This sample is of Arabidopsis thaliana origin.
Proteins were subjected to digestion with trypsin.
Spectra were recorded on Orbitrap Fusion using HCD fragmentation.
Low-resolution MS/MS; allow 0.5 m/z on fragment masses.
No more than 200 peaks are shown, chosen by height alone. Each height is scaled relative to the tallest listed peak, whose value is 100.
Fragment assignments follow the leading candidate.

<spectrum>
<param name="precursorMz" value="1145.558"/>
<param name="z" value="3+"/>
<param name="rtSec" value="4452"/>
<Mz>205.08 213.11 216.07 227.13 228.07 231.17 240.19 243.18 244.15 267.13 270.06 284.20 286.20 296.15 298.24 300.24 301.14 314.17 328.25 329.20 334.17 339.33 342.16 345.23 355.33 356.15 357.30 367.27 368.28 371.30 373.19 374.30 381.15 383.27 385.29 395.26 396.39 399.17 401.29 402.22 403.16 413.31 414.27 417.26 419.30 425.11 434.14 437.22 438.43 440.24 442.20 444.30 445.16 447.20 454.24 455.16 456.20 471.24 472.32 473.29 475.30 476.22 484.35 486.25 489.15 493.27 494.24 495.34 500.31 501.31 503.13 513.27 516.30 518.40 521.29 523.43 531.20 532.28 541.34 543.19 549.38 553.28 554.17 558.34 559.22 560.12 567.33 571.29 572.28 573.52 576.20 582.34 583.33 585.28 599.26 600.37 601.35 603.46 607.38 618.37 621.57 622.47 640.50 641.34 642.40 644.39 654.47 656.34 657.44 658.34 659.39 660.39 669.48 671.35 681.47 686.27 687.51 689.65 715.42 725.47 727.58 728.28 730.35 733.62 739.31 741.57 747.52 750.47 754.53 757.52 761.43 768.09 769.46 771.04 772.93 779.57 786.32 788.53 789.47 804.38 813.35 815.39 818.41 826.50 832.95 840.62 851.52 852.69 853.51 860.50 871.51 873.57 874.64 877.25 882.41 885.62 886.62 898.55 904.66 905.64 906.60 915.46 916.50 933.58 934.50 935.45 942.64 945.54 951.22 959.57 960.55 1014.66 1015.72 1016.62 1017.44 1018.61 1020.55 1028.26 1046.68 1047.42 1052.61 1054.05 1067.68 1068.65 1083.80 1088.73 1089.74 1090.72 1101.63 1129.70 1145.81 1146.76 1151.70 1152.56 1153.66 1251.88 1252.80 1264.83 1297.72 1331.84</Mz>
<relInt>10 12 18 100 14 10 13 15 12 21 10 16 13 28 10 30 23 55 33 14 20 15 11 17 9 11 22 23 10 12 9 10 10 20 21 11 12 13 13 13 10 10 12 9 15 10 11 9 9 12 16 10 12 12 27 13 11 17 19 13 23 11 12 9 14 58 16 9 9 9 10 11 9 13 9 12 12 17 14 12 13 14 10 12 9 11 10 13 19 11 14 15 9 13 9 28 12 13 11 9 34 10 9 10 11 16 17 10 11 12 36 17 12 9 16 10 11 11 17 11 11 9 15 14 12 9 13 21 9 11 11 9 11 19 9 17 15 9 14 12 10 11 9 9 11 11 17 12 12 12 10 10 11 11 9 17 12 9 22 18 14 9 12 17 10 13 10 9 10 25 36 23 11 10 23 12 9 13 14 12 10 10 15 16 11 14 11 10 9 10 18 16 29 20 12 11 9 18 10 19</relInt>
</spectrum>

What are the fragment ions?
267.13 [y2 +TF], 396.39 [y3 +E], 493.27 [y4 +P], 621.57 [y5 +K], 750.47 [y6 +E], 851.52 [y7 +T], 1014.66 [y8 +Y], 1151.70 [y9 +H], 1264.83 [y10 +L], 1251.88 [y22++], 284.20 [b3 +VSP], 413.31 [b4 +E], 500.31 [b5 +S], 571.29 [b6 +A], 658.34 [b7 +S], 933.58 [b9 +QF], 1331.84 [b13], 494.24 [y4 13C], 622.47 [y5 13C], 934.50 [b9 13C], 1015.72 [y8 13C], 1152.56 [y9 13C]

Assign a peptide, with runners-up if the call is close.
VSPESASQFGELVADPVTNELLHYTEKPETF
Confidence: 0.99